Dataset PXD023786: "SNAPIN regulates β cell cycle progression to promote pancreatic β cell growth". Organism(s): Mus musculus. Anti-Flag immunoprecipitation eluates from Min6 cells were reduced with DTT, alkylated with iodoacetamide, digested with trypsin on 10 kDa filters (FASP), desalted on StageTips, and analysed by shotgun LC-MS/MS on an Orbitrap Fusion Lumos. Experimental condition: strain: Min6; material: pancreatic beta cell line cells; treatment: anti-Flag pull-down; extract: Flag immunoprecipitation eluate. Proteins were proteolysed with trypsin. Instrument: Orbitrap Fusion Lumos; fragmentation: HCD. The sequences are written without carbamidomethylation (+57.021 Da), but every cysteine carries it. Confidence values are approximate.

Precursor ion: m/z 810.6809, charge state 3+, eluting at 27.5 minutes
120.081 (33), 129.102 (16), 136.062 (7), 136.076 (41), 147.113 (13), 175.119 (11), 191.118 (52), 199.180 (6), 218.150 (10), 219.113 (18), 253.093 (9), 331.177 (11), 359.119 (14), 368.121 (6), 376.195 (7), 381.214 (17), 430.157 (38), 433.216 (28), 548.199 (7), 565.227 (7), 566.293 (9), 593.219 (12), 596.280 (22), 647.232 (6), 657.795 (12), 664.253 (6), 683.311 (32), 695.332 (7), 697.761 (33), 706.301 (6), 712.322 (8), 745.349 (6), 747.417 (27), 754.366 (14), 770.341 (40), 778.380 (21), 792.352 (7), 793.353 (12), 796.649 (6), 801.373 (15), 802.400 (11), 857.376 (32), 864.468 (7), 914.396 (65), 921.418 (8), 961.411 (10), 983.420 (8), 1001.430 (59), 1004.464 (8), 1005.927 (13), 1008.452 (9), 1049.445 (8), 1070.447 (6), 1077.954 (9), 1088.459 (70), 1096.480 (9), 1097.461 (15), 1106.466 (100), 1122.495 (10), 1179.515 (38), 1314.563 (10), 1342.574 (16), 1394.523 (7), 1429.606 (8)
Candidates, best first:
#1 AFGGSGGRGSSSGGGYSSGSSSYGSGGR (99%)
Mods: none; Elemental formula: C96H144N34O41; Error: -0.8 ppm; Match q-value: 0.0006; Taxon: Homo sapiens; Measured neutral mass: 2429.021 Da; Specificity: one end was not made by the enzyme
Matched peaks:
120.081 33 imm. F
129.102 16 ?
136.062 7 ?
136.076 41 imm. Y
147.113 13 ?
175.119 11 y1
191.118 52 a2
199.180 6 ?
218.150 10 ?
219.113 18 b2
253.093 9 ?
331.177 11 ?
359.119 14 ?
368.121 6 ?
376.195 7 y4
381.214 17 ?
430.157 38 ?
433.216 28 y5
548.199 7 ?
565.227 7 ?
566.293 9 ?
593.219 12 ?
596.280 22 y6
647.232 6 ?
657.795 12 ?
664.253 6 ?
683.311 32 y7
695.332 7 ?
697.761 33 ?
706.301 6 b17-H2O 2+
712.322 8 ?
745.349 6 ?
747.417 27 ?
754.366 14 ?
770.341 40 y8
778.380 21 ?
792.352 7 ?
793.353 12 ?
796.649 6 ?
801.373 15 ?
802.400 11 ?
857.376 32 y9
864.468 7 ?
914.396 65 y10
921.418 8 b11
961.411 10 ?
983.420 8 y11-H2O
1001.430 59 y11
1004.464 8 ?
1005.927 13 y23 2+
1008.452 9 b12
1049.445 8 y24 2+
1070.447 6 y12-H2O
1077.954 9 y25 2+
1088.459 70 y12
1096.480 9 ?
1097.461 15 y26-H2O 2+
1106.466 100 y26 2+
1122.495 10 b14
1179.515 38 b15
1314.563 10 ?
1342.574 16 b16
1394.523 7 ?
1429.606 8 b17